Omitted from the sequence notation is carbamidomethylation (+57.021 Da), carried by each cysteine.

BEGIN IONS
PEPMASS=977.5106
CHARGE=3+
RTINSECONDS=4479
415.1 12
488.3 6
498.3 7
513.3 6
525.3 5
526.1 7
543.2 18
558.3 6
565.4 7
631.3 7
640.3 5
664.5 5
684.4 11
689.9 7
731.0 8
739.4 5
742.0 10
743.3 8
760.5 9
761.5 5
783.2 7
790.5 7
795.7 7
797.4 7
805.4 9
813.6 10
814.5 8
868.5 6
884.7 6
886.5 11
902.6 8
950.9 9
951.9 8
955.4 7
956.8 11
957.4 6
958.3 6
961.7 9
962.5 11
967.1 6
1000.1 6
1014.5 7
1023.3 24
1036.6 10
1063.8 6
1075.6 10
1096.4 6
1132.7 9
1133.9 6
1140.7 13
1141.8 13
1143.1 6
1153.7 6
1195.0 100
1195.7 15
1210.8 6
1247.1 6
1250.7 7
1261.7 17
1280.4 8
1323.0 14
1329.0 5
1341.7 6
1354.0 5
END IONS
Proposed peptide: VDAEQPVFPEPEALLSATPHVLGLDGTK
Est. probability: 90%
Mods: none; Molecular formula: C132H208N32O43; Mass error: +0.9 ppm; Explained intensity: 34%; Stretches of unproven order: V1-A3, P9-T18, P19-K28
Assignments:
- 415.1: b4+
- 525.3: b5-H2O+
- 543.2: b5+
- 640.3: b6+
- 739.4: b7+
- 868.5: b8-H2O+
- 886.5: b8+
- 1023.3: y20++
- 1036.6: y10+
- 1195.0: y23++
- 1323.0: y25++

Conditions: Species sampled: Cutibacterium granulosum DSM 20700. The digesting enzyme was trypsin. MS2 spectra: CID, acquired on Orbitrap Fusion Lumos. Fragments were measured at unit resolution, so match them within 0.5 m/z.